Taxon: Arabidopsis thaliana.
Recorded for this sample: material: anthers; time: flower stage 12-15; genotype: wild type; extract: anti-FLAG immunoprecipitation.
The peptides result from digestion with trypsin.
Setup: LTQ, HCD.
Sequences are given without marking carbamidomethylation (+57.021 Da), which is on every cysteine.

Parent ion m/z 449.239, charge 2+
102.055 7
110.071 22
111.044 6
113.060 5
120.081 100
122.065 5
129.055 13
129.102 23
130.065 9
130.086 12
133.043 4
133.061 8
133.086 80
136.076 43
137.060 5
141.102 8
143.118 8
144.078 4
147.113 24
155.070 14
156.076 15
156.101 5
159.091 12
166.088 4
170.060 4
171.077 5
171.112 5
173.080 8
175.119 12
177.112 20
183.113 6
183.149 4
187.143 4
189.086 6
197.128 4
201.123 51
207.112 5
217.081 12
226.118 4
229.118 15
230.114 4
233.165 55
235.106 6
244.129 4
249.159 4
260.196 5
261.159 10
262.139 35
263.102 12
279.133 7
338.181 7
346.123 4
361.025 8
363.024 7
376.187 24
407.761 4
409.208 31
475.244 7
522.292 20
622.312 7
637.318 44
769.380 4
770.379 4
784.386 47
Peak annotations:
147.113	y1 +K
262.139	y2 +D
409.208	y3 +F
522.292	y4 +L
637.318	y5 +D
784.386	y6 +F
261.159	b2 +IF
376.187	b3 +D
129.102	y1-H2O
130.086	y1-NH3
244.129	y2-H2O
233.165	a2
201.123	int(DL-CO)
229.118	int(DL)
235.106	int(FD-CO)
263.102	int(FD)
120.081	immonium F
Possible peptides: {"IFDLFDK": 0.50, "LFDLFDK": 0.50}
These differ only by I and L, which have the same mass.
Measured neutral mass: 896.463 Da